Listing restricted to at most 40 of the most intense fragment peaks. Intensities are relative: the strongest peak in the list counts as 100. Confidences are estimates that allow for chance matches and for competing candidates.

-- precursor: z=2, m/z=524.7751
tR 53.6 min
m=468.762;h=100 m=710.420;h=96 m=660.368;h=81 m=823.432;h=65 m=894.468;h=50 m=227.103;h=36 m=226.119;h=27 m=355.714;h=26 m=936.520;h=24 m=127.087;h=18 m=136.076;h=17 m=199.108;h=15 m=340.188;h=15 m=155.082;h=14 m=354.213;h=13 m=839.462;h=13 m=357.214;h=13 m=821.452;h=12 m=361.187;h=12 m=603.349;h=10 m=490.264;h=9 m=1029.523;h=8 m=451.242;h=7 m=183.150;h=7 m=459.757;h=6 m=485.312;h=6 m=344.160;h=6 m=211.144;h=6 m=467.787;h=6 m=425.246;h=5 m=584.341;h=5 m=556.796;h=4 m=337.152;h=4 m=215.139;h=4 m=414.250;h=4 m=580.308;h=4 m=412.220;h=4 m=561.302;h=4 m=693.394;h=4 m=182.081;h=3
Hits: {"GPAYGLSREV": "confident"}
Calculated mass: 1047.5349 Da; Precursor mass error: +0.7 ppm; Cleavages seen: 5 of 9; Source protein: Transgelin-2 (TAGLN2, P37802); Taxon: Homo sapiens; Order taken from the database: G1-P2, S7-V10
Explained peaks: 127.087: a2, 136.076: immonium Y, 155.082: b2, 226.119: b3, 412.220: y7++, 490.264: y4, 603.349: y5, 660.368: y6, 823.432: y7, 894.468: y8
Another precursor seems to contribute: IPEPQKPQL (2+), giving 211.144: b2, 340.188: b3, 357.214: y3, 485.312: y4, 693.394: b6, 710.420: y6, 839.462: y7, 936.520: y8

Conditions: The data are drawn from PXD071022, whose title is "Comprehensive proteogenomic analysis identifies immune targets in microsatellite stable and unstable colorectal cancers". Species: Homo sapiens. The sample: material: primary tumor tissue (colon); clinical group: colorectal adenocarcinoma; extract: HLA class I peptides (W6/32 immunoprecipitation). The peptides were not produced by a protease digestion step. The instrument in this experiment was Orbitrap Ascend.